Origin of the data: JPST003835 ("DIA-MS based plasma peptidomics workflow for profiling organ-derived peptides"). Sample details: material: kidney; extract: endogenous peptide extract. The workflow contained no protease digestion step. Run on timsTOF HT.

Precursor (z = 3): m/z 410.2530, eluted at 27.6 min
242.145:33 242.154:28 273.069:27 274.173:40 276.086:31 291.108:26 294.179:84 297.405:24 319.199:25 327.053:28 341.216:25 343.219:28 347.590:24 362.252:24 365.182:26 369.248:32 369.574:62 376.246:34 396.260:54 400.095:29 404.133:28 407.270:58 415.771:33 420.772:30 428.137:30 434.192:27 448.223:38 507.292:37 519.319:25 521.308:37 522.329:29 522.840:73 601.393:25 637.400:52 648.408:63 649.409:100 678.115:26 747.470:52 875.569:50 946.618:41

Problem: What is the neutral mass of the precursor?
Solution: 1227.737 Da, found by subtracting 1.00728 from the m/z and multiplying the difference by 3.

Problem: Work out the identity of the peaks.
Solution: 294.179 y2; 407.270 y3; 648.408 y5; 747.470 y6; 875.569 y7; 946.618 y8; 522.329 y9^2; 341.216 VLQ internal; 396.260 PAKV internal; 637.400 PAKVLQ internal

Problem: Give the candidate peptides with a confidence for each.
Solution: GQPAKVLQLFK
Estimated probability: 99%
Lower-ranked matches: n/a

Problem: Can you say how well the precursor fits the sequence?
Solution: The mass error is +2.6 ppm, as the calculated m/z is 410.2519.

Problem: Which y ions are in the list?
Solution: y2, y3, y5, y6, y7, y8 and y9.

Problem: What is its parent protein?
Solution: Complex III assembly factor LYRM7 (Lyrm7, Q9DA03), residues 2 to 12.